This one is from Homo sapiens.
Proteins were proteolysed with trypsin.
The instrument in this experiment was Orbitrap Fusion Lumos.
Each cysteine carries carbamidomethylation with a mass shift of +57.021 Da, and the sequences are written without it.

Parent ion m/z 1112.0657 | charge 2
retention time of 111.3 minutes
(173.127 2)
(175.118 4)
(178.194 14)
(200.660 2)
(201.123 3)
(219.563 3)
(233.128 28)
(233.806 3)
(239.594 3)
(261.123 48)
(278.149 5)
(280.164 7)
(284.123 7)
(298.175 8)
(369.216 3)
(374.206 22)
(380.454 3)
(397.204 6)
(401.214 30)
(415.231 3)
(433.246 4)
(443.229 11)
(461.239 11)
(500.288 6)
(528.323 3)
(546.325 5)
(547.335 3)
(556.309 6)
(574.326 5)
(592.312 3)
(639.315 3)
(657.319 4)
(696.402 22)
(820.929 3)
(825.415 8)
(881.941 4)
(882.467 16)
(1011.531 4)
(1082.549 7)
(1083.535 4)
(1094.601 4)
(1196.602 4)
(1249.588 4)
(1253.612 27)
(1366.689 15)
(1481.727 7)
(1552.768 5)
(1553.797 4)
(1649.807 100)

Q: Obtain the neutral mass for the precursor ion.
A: Mass (neutral) 2222.117 Da, computed as (m/z − 1.00728) × 2.

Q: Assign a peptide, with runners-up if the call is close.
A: SLPYLPADIGNAEGEPVVPER (0.99)

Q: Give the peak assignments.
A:
175.118,y1
401.214,y3
500.288,y4
696.402,y6
882.467,y8
1082.549,y10
1196.602,y11
1253.612,y12
1366.689,y13
1481.727,y14
1552.768,y15
1649.807,y16
825.415,y16++
881.941,y17++
201.123,b2
298.175,b3
461.239,b4
574.326,b5
280.164,b3-H2O
443.229,b4-H2O
556.309,b5-H2O
173.127,a2
433.246,a4
546.325,a5
233.128,internal PY-CO
261.123,internal PY
284.123,internal PAD
374.206,internal LPY
657.319,internal PYLPAD